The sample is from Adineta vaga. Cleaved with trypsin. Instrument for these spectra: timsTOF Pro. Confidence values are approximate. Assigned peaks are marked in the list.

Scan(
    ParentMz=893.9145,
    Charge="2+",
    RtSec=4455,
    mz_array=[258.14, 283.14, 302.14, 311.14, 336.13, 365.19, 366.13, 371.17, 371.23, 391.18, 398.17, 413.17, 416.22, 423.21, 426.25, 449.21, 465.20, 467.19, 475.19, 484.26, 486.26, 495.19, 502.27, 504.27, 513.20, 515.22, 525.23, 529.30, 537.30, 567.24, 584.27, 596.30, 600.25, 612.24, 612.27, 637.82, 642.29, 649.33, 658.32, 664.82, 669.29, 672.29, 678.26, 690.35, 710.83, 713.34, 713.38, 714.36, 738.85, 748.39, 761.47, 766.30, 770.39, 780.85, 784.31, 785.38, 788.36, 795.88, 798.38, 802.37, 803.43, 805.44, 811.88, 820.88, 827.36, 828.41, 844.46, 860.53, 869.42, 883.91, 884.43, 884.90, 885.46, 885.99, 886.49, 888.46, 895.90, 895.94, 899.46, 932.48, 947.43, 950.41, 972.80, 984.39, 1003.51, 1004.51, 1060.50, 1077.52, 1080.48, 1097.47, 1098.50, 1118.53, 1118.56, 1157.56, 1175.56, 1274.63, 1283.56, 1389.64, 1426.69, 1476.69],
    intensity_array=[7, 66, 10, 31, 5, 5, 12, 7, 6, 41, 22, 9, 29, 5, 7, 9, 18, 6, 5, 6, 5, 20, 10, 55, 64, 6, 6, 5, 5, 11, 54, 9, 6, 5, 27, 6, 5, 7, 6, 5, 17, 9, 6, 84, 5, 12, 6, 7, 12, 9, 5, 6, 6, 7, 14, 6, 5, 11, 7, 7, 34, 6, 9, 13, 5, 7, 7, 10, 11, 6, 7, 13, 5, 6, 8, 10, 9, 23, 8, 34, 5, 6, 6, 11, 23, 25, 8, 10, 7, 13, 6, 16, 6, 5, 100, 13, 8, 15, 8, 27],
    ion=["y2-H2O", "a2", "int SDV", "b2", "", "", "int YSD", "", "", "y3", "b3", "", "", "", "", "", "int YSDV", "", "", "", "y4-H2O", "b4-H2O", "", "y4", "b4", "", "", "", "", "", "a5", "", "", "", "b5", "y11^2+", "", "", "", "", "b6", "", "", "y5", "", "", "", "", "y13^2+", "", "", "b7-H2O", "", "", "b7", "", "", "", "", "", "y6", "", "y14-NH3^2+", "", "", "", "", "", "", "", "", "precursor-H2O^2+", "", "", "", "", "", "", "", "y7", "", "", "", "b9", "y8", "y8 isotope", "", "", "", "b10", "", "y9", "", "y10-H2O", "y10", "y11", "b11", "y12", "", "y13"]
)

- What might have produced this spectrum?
  FYSDVGDAELWIDEK
How sure: 99%

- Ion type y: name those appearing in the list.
  y3, y4, y5, y6, y7, y8, y9, y10, y11, y12 and y13.